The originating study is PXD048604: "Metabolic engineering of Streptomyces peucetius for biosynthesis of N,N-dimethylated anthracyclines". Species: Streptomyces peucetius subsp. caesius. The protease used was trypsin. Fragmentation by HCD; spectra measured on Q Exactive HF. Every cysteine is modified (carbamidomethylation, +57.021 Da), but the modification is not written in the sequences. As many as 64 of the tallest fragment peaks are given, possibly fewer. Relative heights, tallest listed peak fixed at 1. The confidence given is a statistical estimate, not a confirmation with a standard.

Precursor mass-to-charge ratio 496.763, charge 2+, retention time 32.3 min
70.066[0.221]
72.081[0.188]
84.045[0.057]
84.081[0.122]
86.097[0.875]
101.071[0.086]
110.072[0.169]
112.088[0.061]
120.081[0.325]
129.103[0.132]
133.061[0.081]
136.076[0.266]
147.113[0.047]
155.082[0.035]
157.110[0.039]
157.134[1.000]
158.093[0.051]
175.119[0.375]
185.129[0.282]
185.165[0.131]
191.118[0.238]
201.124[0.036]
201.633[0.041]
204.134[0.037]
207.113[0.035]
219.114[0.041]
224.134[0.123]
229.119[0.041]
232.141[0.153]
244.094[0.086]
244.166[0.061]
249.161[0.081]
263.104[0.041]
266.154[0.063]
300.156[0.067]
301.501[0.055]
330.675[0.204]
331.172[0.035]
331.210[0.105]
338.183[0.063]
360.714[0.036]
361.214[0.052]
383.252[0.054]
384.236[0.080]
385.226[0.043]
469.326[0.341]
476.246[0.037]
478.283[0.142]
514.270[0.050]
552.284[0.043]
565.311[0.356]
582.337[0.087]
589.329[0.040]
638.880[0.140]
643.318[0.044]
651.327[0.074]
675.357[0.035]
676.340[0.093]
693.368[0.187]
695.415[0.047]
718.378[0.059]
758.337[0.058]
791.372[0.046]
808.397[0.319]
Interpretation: ALDQSFVGR (secure)
Modifications: none | Molecular formula: C43H69N13O14 | Monoisotopic mass: 991.5087 Da | Share of listed intensity explained: 59% | Bond coverage: 7 of 8 | Order not fixed by the main ion series: A1-L2
Interpreted peaks:
70.066[0.221] [n/a]
72.081[0.188] [immonium V]
84.045[0.057] [immonium Q-NH3]
84.081[0.122] [n/a]
86.097[0.875] [immonium L/I]
101.071[0.086] [immonium Q]
110.072[0.169] [n/a]
112.088[0.061] [immonium R-NH3]
120.081[0.325] [immonium F]
129.103[0.132] [n/a]
133.061[0.081] [n/a]
136.076[0.266] [n/a]
147.113[0.047] [n/a]
155.082[0.035] [n/a]
157.110[0.039] [y1-H2O]
157.134[1.000] [a2]
158.093[0.051] [y1-NH3]
175.119[0.375] [y1]
185.129[0.282] [b2]
185.165[0.131] [n/a]
191.118[0.238] [n/a]
201.124[0.036] [internal-LD-CO]
201.633[0.041] [n/a]
204.134[0.037] [n/a]
207.113[0.035] [n/a]
219.114[0.041] [n/a]
224.134[0.123] [n/a]
229.119[0.041] [internal-LD]
232.141[0.153] [y2]
244.094[0.086] [internal-DQ]
244.166[0.061] [n/a]
249.161[0.081] [n/a]
263.104[0.041] [n/a]
266.154[0.063] [n/a]
300.156[0.067] [b3]
301.501[0.055] [n/a]
330.675[0.204] [n/a]
331.172[0.035] [n/a]
331.210[0.105] [y3]
338.183[0.063] [y6-H2O 2+]
360.714[0.036] [n/a]
361.214[0.052] [n/a]
383.252[0.054] [n/a]
384.236[0.080] [n/a]
385.226[0.043] [n/a]
469.326[0.341] [n/a]
476.246[0.037] [n/a]
478.283[0.142] [y4]
514.270[0.050] [n/a]
552.284[0.043] [n/a]
565.311[0.356] [y5]
582.337[0.087] [n/a]
589.329[0.040] [n/a]
638.880[0.140] [n/a]
643.318[0.044] [n/a]
651.327[0.074] [n/a]
675.357[0.035] [y6-H2O]
676.340[0.093] [y6-NH3]
693.368[0.187] [y6]
695.415[0.047] [n/a]
718.378[0.059] [n/a]
758.337[0.058] [n/a]
791.372[0.046] [y7-NH3]
808.397[0.319] [y7]